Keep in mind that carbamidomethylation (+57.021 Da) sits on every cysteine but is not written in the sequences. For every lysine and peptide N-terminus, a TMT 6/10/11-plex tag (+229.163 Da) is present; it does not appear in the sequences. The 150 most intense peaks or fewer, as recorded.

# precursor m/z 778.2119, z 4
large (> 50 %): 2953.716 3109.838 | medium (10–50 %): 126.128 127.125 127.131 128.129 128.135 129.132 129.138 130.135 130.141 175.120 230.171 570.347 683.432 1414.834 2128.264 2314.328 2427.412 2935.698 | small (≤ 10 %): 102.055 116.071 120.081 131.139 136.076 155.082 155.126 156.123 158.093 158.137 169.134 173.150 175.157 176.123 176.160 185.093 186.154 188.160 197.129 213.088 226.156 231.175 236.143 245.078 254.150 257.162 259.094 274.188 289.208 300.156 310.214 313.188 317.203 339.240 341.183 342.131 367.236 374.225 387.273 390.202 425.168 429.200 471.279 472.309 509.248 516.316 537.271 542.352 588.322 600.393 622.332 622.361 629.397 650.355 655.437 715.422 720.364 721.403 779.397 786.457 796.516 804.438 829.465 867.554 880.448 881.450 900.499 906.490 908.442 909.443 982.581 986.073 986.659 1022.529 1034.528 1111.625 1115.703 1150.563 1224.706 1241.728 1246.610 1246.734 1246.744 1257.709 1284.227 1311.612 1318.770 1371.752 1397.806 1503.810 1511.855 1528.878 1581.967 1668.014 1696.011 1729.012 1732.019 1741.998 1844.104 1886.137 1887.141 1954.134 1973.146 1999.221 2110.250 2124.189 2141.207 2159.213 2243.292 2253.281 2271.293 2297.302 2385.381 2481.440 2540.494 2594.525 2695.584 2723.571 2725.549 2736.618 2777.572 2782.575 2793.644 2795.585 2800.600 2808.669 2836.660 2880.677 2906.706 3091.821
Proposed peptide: SGPVILADEIKNPAMEKLELVR (firm, 99%)
Monoisotopic mass: 3108.8189 Da | Explained intensity: 73% | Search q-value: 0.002 | Species: Homo sapiens | Measured neutral mass: 3108.818 Da
Annotation: prec = 3109.84, reporter = 129.13, reporter = 127.13, whole tag = 230.17, reporter = 128.13, y14 = 2128.26, reporter = 127.13, reporter = 126.13, b5 = 683.43, reporter = 130.14, reporter = 129.14, y1 = 175.12, reporter = 130.14, b4 = 570.35, y10 = 1414.83, y17 = 2427.41, y16 = 2314.33, reporter = 128.14, b19 = 2723.57, b8 = 982.58, b6 = 796.52, y11 = 1528.88, y13 = 1999.22, b2 = 374.23, b12 = 1696.01, y15 = 2243.29, y18 = 2540.49, b9 = 1111.63, y6 = 986.66, b1 = 317.20, a4 = 542.35, y12 = 1886.14, y3 = 387.27, b11 = 1581.97, b20 = 2836.66, y21 = 2793.64, y14-H2O = 2110.25, a5 = 655.44, b7 = 867.55, y20 = 2736.62, Imm-E = 102.06, a1 = 289.21, int. GPV = 254.15, y7 = 1115.70, b17 = 2481.44, a19 = 2695.58, int. PV = 197.13, y8 = 1246.73, int. PV-CO = 169.13, y11-NH3 = 1511.86, a12 = 1668.01, y5 = 629.40, whole tag 13C = 231.18, int. GP = 155.08, int. LAD = 300.16, y1-NH3 = 158.09, b10 = 1224.71, int. EIK = 600.39, int. KN = 472.31, b16 = 2124.19, y12 13C = 1887.14, y16-NH3 = 2297.30, y2 = 274.19, y4 = 516.32, int. DE = 245.08, int. PVI = 310.21, int. GPVI = 367.24, y1 13C = 176.12, a20 = 2808.67, b3 = 471.28, y2-NH3 = 257.16, y10-NH3 = 1397.81, b18 = 2594.53, int. LADE = 429.20, int. DEIK = 715.42, reporter = 131.14

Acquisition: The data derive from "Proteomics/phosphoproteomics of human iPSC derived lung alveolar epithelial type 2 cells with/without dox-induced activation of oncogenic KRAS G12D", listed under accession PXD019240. This sample is of Homo sapiens origin. Experimental condition: strain: iPSC line with NKX2-1 GFP and SFTPC tdTomato reporters; material: iPSC-derived alveolar epithelial type 2 cells; genotype: doxycycline-inducible KRAS G12D in AAVS1; extract: whole proteome; tmt mix: doxycycline vs vehicle. Cleavage enzyme: trypsin. The instrument used was Q Exactive HF-X. Fragment m/z values are singly charged equivalents where a charge could be assigned, and as recorded otherwise.